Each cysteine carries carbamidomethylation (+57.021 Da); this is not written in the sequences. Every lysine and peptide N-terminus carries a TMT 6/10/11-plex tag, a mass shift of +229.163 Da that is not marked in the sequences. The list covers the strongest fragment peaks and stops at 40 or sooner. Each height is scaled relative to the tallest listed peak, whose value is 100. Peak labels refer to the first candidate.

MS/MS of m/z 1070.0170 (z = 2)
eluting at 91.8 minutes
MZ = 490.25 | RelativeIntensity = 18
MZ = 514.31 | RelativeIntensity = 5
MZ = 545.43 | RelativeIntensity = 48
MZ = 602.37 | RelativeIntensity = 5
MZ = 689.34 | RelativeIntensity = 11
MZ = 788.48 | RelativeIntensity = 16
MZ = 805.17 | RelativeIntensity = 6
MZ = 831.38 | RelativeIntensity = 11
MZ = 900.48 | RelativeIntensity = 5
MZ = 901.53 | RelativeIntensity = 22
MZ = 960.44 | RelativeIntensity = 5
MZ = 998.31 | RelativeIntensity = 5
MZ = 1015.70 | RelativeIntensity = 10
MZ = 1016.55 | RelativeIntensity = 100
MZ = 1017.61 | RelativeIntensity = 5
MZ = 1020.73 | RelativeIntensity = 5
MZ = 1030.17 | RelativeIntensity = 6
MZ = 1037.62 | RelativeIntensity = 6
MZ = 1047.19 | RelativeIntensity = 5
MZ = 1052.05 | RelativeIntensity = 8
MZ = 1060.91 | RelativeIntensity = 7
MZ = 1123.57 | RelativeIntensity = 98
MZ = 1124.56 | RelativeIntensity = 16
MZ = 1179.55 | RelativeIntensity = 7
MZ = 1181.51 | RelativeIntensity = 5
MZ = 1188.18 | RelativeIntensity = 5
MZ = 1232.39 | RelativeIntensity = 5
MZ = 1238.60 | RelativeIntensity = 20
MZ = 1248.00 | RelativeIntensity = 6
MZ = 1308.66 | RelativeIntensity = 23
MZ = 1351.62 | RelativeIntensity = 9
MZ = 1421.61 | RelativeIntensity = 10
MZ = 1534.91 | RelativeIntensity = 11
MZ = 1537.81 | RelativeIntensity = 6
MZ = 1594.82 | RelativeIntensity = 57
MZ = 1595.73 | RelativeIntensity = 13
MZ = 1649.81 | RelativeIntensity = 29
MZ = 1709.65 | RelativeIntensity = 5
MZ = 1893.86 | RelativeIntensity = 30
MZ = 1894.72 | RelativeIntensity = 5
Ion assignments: 490.25 = y4, 545.43 = b3, 602.37 = b4, 689.34 = b5, 788.48 = b6, 831.38 = y7, 901.53 = b7, 960.44 = y8, 1016.55 = b8, 1017.61 = b8 M+1, 1060.91 = precursor-H2O^2+, 1123.57 = y9, 1124.56 = y9 M+1, 1179.55 = b9, 1238.60 = y10, 1308.66 = b10, 1351.62 = y11, 1421.61 = b11, 1534.91 = b12, 1537.81 = y13, 1594.82 = y14, 1595.73 = y14 M+1, 1649.81 = b13, 1893.86 = b15, 1894.72 = b15 M+1
Best hit: AEDGSVIDYELIDQ(deam)DAR
Estimated confidence: secure
Competing matches: none found
Modifications: deamidation on Q14 | Elemental formula: C88[13C]4H144N21[15N]O36 | Theoretical neutral mass: 2138.0218 Da | Error: -1.1 ppm | Intensity explained: 87% | Cleavages seen: 12 of 16 | Source protein: Annexin A2 (ANXA2, P07355) | Protein positions: 180-196 | Species: Homo sapiens | Precursor neutral mass: 2138.019 Da

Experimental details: The sample material stems from Homo sapiens. The sample: fraction: 2. Protein cleavage by trypsin. The peptide ions were fragmented by CID; the mass spectrometer was Orbitrap Fusion Lumos. Expect fragment mass errors of up to 0.5 m/z.